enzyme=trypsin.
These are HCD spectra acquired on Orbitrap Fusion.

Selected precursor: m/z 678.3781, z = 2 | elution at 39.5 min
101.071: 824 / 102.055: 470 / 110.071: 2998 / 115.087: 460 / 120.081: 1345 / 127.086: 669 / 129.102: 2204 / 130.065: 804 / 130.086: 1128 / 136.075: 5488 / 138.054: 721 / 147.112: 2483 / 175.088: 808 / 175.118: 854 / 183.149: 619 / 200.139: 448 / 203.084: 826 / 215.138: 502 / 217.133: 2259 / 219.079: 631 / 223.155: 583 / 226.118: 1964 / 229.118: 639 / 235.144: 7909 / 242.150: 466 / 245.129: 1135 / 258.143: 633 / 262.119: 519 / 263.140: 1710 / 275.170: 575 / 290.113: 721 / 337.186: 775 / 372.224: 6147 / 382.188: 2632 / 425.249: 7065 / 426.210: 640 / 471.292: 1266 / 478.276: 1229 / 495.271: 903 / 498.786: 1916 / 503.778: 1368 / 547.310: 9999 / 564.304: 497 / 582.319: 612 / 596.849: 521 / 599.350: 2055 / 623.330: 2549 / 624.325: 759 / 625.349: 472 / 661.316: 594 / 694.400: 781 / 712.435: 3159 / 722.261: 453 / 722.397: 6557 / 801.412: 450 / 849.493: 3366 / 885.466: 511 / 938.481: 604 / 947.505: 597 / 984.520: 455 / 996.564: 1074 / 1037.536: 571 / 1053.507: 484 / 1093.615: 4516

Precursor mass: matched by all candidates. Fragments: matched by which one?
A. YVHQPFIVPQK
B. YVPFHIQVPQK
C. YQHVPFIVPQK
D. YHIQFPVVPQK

Answer: B

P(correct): 99%
Assignments: {"147.112": "y1", "275.170": "y2", "372.224": "y3", "471.292": "y4", "599.350": "y5", "712.435": "y6", "849.493": "y7", "425.249": "y7(2+)", "996.564": "y8", "498.786": "y8(2+)", "1093.615": "y9", "547.310": "y9(2+)", "596.849": "y10(2+)", "263.140": "b2", "885.466": "b7", "984.520": "b8", "129.102": "y1-H2O", "130.086": "y1-NH3", "258.143": "y2-NH3", "582.319": "y5-NH3", "245.129": "b2-H2O", "235.144": "a2", "226.118": "int. PQ", "242.150": "int. IQ", "382.188": "int. PFH", "478.276": "int. HIQV", "495.271": "int. PFHI", "623.330": "int. PFHIQ", "722.397": "int. PFHIQV", "101.071": "immonium Q", "110.071": "immonium H", "120.081": "immonium F", "136.075": "immonium Y"}